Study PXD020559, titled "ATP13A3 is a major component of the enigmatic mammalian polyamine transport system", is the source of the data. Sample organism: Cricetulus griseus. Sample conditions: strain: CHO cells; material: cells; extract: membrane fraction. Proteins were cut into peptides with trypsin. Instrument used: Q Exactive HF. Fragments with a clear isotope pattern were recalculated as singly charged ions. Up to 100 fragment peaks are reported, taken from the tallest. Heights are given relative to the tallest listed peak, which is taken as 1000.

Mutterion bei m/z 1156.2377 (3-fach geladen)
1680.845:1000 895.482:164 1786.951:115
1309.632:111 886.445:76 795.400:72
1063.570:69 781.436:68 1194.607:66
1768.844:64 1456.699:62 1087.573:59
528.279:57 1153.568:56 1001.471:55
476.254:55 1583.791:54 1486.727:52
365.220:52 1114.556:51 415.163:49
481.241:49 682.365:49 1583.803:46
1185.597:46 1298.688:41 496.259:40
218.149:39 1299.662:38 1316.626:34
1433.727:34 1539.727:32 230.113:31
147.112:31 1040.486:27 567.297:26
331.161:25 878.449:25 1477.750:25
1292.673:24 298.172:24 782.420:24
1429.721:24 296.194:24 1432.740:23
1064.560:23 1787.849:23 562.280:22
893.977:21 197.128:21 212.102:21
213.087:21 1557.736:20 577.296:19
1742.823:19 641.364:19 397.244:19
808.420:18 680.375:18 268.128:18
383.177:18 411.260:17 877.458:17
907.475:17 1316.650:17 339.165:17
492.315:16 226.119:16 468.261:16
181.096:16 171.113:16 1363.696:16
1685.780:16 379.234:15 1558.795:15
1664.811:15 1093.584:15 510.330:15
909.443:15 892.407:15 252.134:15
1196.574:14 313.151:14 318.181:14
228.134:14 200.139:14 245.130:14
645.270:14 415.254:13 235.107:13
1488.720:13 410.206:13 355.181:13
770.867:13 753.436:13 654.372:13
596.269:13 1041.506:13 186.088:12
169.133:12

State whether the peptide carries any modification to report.
No modification to report.

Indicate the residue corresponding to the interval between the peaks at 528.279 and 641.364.
A gap of 113.085 fits leucine or isoleucine (L/I), residue mass 113.084.

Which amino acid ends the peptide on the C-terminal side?
The residue is lysine (K).

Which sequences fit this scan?
LGFINHVNPAMDFTQTPPGMLALDNMLYFAK - almost certain

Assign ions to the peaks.
y1 147.11 | b2 171.11 | y2-18 200.14 | int. NP 212.10 | y2 218.15 | int. IN 228.13 | int. TQ 230.11 | int. ML 245.13 | int. PPG 252.13 | int. TQT-18 313.15 | b3 318.18 | int. TQT 331.16 | y3 365.22 | int. PAMD 415.16 | int. PPGML 496.26 | y4 528.28 | int. PPGMLA 567.30 | y5 641.36 | a6 654.37 | b6 682.37 | a7 753.44 | b14-17(2+) 770.87 | b7 781.44 | b8-18 877.46 | b8-17 878.45 | y7 886.45 | b8 895.48 | y8 1001.47 | b10 1063.57 | y9 1114.56 | y10 1185.60 | b11 1194.61 | y11 1298.69 | b12 1309.63 | y12 1429.72 | b13 1456.70 | y13 1486.73 | b14-18 1539.73 | b14 1557.74 | y14 1583.79 | y15 1680.85 | b16-18 1768.84

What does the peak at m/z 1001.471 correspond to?
m/z 1001.471 is assigned as y8, that is, the last 8 residues (DNMLYFAK), charge 1+.

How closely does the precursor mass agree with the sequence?
The theoretical m/z is 1156.2381, which gives an error of -0.3 ppm.